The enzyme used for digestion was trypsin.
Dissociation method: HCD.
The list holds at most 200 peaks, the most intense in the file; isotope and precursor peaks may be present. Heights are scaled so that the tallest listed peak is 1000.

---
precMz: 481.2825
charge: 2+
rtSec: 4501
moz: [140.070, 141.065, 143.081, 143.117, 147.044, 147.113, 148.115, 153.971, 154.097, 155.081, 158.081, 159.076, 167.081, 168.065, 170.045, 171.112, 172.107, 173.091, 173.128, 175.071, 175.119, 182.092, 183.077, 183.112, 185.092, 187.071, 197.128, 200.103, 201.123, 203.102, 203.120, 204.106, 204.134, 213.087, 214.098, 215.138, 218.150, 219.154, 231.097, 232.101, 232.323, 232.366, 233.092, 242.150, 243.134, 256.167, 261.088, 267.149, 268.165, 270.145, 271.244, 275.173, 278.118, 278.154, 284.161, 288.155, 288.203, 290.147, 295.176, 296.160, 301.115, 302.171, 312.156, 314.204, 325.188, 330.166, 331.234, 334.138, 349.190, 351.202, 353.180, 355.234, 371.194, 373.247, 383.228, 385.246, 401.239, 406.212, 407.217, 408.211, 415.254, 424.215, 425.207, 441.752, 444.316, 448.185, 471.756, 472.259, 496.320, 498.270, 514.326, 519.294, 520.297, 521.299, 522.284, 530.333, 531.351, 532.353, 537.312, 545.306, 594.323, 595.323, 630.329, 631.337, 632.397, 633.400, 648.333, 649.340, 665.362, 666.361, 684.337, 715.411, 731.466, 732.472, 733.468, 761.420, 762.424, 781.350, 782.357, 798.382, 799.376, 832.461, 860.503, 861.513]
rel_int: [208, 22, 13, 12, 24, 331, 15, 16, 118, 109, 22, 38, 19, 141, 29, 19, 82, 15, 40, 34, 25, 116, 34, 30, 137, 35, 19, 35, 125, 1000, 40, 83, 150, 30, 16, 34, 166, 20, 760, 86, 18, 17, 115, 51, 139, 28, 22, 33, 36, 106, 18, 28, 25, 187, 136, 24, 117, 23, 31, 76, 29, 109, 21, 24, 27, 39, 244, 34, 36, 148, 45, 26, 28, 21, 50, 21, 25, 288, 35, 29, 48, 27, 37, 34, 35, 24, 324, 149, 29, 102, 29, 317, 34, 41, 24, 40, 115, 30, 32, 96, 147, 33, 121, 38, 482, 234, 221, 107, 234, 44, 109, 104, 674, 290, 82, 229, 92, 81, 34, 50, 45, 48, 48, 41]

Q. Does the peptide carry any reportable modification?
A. No.

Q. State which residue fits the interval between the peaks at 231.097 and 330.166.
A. The observed gap, 99.069, agrees with the residue mass of valine (V), 99.068.

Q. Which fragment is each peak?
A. 147.11 (y1); 218.15 (y2); 331.23 (y3); 444.32 (y4); 531.35 (y5); 632.40 (y6); 731.47 (y7); 860.50 (y8); 231.10 (b2); 330.17 (b3); 201.12 (y2-17); 314.20 (y3-17); 514.33 (y5-17); 213.09 (b2-18); 312.16 (b3-18); 203.10 (a2); 302.17 (a3); 270.15 (int(VTS-18)); 288.16 (int(VTS)); 385.25 (int(SILA)); 401.24 (int(VTSI)); 415.25 (int(TSIL)); 148.12 (y1 iso1); 204.11 (a2 iso1); 219.15 (y2 iso1); 232.10 (b2 iso1); 532.35 (y5 iso1); 633.40 (y6 iso1); 732.47 (y7 iso1); 861.51 (y8 iso1)

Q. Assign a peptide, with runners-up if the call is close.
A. TEVTSILAK
Chance of being right: 99%

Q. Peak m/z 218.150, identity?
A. At m/z 218.150 the ion is y2, which denotes the last 2 residues (AK), charge 1+.

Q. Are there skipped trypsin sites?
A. None were missed.

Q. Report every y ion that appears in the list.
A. y1, y2, y3, y4, y5, y6, y7 and y8.

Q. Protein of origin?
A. Succinyl-diaminopimelate desuccinylase (B9G79_17645, A0A1Z3NCR9, Bdellovibrio bacteriovorus), residues 366 to 374.